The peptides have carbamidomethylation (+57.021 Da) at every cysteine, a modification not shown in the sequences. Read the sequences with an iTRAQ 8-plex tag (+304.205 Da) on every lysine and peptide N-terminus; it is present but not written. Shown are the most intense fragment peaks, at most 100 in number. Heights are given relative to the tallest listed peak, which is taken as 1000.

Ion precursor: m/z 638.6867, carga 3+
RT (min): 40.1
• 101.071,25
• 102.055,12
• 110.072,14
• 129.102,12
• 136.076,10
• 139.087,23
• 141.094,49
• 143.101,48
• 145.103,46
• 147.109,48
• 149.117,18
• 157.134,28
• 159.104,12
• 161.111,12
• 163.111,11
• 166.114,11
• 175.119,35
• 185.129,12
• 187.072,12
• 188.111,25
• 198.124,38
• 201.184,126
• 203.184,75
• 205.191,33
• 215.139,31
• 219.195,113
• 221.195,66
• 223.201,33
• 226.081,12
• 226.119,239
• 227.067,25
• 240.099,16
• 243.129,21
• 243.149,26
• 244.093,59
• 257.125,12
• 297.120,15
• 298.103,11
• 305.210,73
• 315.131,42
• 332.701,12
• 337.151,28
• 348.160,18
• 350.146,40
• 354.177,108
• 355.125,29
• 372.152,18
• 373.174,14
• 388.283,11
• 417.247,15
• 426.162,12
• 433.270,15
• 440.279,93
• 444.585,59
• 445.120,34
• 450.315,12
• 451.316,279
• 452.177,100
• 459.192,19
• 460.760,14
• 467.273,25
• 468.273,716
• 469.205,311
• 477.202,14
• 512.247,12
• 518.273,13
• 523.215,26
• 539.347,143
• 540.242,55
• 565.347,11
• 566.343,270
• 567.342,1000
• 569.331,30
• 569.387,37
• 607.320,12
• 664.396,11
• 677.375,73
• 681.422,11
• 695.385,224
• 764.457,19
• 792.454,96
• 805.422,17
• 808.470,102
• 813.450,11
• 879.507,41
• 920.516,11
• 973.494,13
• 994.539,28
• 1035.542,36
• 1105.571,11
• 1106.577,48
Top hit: YVPQQDALEDK
Assignment confidence: very high
Lower-ranked matches: n/a
Modifications: only the fixed ones; Theoretical neutral mass: 1913.0356 Da; Share of listed intensity explained: 73%; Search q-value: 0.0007; Stretches of unproven order: none
Assignments: 567.342 -> b2; 468.273 -> b1; 469.205 -> internal-PQQD; 451.316 -> y1; 566.343 -> y2; 226.119 -> internal-PQ; 695.385 -> y3; 539.347 -> a2; 354.177 -> internal-PQQ; 808.470 -> y4; 792.454 -> b4; 440.279 -> a1; 305.210 -> tag ion; 677.375 -> y3-H2O; 244.093 -> internal-QD; 540.242 -> internal-PQQDA; 1106.577 -> b7; 315.131 -> internal-QDA; 879.507 -> y5; 198.124 -> internal-PQ-CO; 1035.542 -> b6; 215.139 -> internal-LE-CO; 994.539 -> y6; 157.134 -> internal-AL-CO; 101.071 -> Imm-Q; 243.129 -> internal-LE; 764.457 -> a4; 372.152 -> internal-QQD; 187.072 -> internal-DA; 257.125 -> internal-QQ; 185.129 -> internal-AL; 102.055 -> Imm-E; 664.396 -> b3; 920.516 -> b5; 1105.571 -> y7-NH3; 136.076 -> Imm-Y

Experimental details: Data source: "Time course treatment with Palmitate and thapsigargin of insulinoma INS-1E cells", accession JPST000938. The sample under study is from Rattus rattus. Rat INS-1E insulinoma cells were treated with palmitate or thapsigargin over a time course (0, 4, 16, 24 h) in biological duplicate, each set labelled with iTRAQ 8-plex. The study maps the beta-cell proteome response to lipotoxicity and ER stress. Sample conditions: material: INS-1E insulinoma cells; strain: INS-1E. The proteins had been digested by trypsin. Acquisition: HCD on LTQ Orbitrap Velos.